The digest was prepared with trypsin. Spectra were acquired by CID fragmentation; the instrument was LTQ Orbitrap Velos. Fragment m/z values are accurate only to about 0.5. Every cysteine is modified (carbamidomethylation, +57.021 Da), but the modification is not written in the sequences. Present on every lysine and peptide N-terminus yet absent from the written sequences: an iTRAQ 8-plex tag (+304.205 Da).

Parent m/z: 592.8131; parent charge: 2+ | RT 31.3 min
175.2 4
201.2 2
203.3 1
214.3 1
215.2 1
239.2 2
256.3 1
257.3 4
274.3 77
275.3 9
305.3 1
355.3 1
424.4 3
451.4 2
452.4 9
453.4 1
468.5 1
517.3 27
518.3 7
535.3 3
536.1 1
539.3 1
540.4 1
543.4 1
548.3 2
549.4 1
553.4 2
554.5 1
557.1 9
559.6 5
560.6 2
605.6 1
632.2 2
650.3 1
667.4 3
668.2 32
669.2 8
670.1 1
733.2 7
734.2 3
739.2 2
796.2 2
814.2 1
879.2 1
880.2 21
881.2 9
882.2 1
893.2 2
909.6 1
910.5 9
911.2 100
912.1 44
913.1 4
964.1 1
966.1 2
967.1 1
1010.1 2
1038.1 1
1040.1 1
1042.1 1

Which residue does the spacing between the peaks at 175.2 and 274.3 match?
The distance between the peaks is 99.1, which fits the residue mass of valine (V), 99.1.

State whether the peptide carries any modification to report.
No.

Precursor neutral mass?
Result 1183.612 Da; calc: (m/z − 1.00728) × 2.

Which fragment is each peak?
  175.2 y1
  274.3 y2
  517.3 y5
  632.2 y6
  733.2 y7
  452.4 b1
  553.4 b2
  668.2 b3
  911.2 b6
  257.3 y2-NH3
  535.3 b2-H2O
  424.4 a1
  453.4 b1 iso1
  518.3 y5 iso1
  669.2 b3 iso1
  734.2 y7 iso1
  912.1 b6 iso1

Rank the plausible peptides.
#1 FTDAGDVR [confident, 99%]

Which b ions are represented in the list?
b1, b2, b3 and b6.